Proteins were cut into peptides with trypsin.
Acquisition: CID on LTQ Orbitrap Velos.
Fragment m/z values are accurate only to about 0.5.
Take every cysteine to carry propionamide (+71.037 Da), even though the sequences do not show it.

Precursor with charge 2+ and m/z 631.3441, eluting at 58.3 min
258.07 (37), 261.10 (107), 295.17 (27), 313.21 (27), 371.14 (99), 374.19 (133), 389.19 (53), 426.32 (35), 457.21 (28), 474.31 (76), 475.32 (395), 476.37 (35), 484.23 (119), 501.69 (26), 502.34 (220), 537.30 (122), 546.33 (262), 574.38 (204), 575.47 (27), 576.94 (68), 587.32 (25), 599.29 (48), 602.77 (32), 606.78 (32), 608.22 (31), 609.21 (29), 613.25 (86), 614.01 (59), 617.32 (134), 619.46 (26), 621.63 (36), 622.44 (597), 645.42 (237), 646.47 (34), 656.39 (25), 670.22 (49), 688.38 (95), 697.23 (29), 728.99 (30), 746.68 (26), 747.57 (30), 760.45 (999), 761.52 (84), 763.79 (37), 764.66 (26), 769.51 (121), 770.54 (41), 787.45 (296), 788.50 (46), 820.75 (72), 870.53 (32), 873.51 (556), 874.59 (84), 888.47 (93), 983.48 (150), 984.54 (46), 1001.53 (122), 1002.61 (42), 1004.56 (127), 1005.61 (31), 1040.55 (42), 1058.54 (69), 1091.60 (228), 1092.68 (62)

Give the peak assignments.
  261.10 y3 +GGK
  374.19 y4 +I
  475.32 y5 +T
  574.38 y6 +V
  645.42 y7 +A
  760.45 y8 +D
  873.51 y9 +L
  1004.56 y10 +M
  1091.60 y11 +S
  546.33 y11²⁺
  258.07 b3 +GLS
  389.19 b4 +M
  502.34 b5 +L
  617.32 b6 +D
  688.38 b7 +A
  787.45 b8 +V
  888.47 b9 +T
  1001.53 b10 +I
  1058.54 b11 +G
  457.21 y5-H2O
  537.30 y11-H2O²⁺
  371.14 b4-H2O
  484.23 b5-H2O
  599.29 b6-H2O
  769.51 b8-H2O
  870.53 b9-H2O
  983.48 b10-H2O
  1040.55 b11-H2O
  474.31 a5
  622.44 precursor-H2O²⁺
  476.37 y5+i
  575.47 y6+i
  646.47 y7+i
  761.52 y8+i
  770.54 b8-H2O+i
  788.50 b8+i
  874.59 y9+i
  984.54 b10-H2O+i
  1002.61 b10+i
  1005.61 y10+i
  1092.68 y11+i

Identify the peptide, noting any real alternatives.
GLSMLDAVTIGGK (99%)

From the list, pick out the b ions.
b3, b4, b5, b6, b7, b8, b9, b10 and b11.

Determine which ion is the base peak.
Ion: y8. m/z: 760.45. Corresponds to the last 8 residues (DAVTIGGK), charge 1+.